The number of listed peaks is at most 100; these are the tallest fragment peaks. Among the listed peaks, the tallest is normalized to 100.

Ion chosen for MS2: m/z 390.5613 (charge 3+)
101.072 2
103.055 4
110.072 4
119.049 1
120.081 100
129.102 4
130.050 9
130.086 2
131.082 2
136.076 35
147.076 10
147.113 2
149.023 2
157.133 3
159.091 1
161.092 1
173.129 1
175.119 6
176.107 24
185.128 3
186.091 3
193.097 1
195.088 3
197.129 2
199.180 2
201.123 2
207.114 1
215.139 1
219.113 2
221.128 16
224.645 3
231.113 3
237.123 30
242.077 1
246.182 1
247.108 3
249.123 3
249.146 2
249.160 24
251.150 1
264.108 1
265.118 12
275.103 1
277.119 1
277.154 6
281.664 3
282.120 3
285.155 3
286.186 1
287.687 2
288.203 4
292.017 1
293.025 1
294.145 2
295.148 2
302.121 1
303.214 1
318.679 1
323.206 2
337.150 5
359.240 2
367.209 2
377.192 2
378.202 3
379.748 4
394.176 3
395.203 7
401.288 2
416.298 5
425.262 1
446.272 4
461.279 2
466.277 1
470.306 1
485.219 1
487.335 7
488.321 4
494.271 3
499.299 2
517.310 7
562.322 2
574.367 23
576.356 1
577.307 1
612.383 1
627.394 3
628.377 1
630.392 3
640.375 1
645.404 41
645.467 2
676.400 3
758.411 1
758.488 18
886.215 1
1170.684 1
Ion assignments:
F immonium 120.081
y1-18 129.102
y1-17 130.086
Y immonium 136.076
y1 147.113
int(LA-28) 157.133
int(LA) 185.128
a2 221.128
b2-18 231.113
int(TY-28) 237.123
int(TY-18) 247.108
b2 249.123
int(YL-28) 249.160
int(TY) 265.118
int(YL) 277.154
y2-17 286.186
y5^2 287.687
y2 303.214
y6^2 323.206
int(TYL) 378.202
y7^2 379.748
b3-18 394.176
y3 416.298
y8^2 461.279
y4-17 470.306
y4 487.335
y5 574.367
y6-18 627.394
y6-17 628.377
y6 645.404
y7 758.488
Top candidate: FTYLASAIRK
Probability: 0.99
Modifications: none; Error: +1.4 ppm; Explained intensity: 67%

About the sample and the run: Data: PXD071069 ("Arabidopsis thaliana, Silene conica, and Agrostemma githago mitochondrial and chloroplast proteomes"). The study asks how loss of mitochondrial tRNA and ribosomal protein genes has reshaped the mitochondrial translation machinery, by comparing proteomes of purified mitochondria, purified chloroplasts and total leaf tissue across flowering plants with different mitochondrial gene content. Two biological replicates were taken per species and sample type. This subset holds the Arabidopsis thaliana purified chloroplast replicates. Sample details: organism: Arabidopsis thaliana; strain: Col-0; material: purified chloroplasts from rosette leaves; time: about 9 weeks after sowing; medium: potting mix, short day (10 h light); extract: PreOmics iST lysis, S-trap tryptic digest. Proteolysis was carried out with trypsin. MS instrument: Q Exactive HF | fragmentation: HCD.